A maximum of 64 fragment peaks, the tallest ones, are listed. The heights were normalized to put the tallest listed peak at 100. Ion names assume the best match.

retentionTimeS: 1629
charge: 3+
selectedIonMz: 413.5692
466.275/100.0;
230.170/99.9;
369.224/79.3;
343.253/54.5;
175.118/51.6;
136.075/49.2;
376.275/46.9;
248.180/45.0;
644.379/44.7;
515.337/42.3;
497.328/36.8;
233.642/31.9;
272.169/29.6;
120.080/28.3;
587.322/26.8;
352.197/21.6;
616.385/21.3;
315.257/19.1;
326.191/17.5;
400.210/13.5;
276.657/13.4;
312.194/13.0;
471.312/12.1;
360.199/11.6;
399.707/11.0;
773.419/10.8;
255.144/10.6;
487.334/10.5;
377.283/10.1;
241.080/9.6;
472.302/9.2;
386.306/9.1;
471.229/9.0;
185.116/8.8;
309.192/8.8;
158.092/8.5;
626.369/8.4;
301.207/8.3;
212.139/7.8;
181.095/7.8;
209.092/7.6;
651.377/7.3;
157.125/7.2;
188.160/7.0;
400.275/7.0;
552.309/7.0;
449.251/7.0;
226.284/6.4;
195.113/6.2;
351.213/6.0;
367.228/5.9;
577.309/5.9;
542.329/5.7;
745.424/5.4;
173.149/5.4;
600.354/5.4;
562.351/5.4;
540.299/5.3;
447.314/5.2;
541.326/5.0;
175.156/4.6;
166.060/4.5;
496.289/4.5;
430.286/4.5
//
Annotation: y(1)-NH3 (158.092), y(1) (175.118), y(3)++ (185.116), internal PP (195.113), cleaved tag (230.170), y(4)++ (233.642), y(2)-NH3 (255.144), y(2) (272.169), a(1) (315.257), b(1) (343.253), y(3)-H2O (351.213), y(3)-NH3 (352.197), y(3) (369.224), y(4)-NH3 (449.251), y(4) (466.275), b(3)-H2O (497.328), b(3) (515.337), y(5)-H2O (577.309), a(4) (616.385), b(4)-H2O (626.369), b(4) (644.379), a(5) (745.424), b(5) (773.419)
Proposed peptide: [TMT6plex]-LATEEPPPR (99%)
Modifications: a TMT 6/10/11-plex tag on the N-terminus
Chemical formula: C52[13C]4H92N13[15N]O17
Theoretical neutral mass: 1237.6869 Da
Backbone bonds with an ion: 7 of 8
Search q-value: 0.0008
Source protein: CUB domain-containing protein 1 (CDCP1, Q9H5V8)
Residues: 788-796
Protein's organism: Homo sapiens
Order not fixed by the main ion series: A2-T3

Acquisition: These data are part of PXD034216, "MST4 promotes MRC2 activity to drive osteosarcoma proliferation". Taxon: Homo sapiens. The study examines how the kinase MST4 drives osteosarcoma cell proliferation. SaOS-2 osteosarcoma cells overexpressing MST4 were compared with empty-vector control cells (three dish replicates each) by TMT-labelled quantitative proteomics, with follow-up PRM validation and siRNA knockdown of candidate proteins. Experimental condition: strain: SaOS-2; material: osteosarcoma cells; tmt mix: MST4 overexpression and empty vector control, three replicates each. The protein sample was treated with trypsin for digestion. Note that the data were acquired on Orbitrap Fusion with HCD fragmentation.